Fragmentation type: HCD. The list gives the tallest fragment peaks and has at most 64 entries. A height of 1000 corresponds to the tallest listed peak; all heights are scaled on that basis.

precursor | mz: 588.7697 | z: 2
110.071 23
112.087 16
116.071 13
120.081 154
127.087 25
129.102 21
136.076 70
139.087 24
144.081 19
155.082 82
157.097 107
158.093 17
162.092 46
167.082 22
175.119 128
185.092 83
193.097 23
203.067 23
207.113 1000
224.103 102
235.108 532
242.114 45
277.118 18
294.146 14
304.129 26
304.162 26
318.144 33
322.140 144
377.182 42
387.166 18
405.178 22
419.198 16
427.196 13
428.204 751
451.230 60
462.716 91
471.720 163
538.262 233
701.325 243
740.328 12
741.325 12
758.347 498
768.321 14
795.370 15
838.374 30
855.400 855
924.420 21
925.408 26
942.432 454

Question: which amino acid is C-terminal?
R, arginine.

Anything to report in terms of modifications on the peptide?
The answer is no.

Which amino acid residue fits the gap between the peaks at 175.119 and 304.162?
A residue mass of 129.043, that of glutamate (E), matches the observed gap of 129.043.

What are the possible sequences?
SFSPGYSFER
Certainty: 0.99
Not ruled out: nothing close

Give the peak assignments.
mz,ion
207.113,a2
855.400,y7
428.204,y7++
235.108,b2
758.347,y6
942.432,y8
701.325,y5
538.262,y4
471.720,y8++
120.081,Imm-F
322.140,b3
175.119,y1
157.097,int SP-CO
224.103,int SPG-H2O
462.716,y8-H2O++
185.092,int SP
155.082,int PG
136.076,Imm-Y
451.230,y3
242.114,int SPG
318.144,int PGY
838.374,y7-NH3
304.129,b3-H2O
304.162,y2
925.408,y8-NH3
127.087,int PG-CO
405.178,int SPGY
167.082,int SP-H2O
924.420,y8-H2O
277.118,int FE
158.093,y1-NH3
112.087,Imm-R-NH3
294.146,a3
741.325,y6-NH3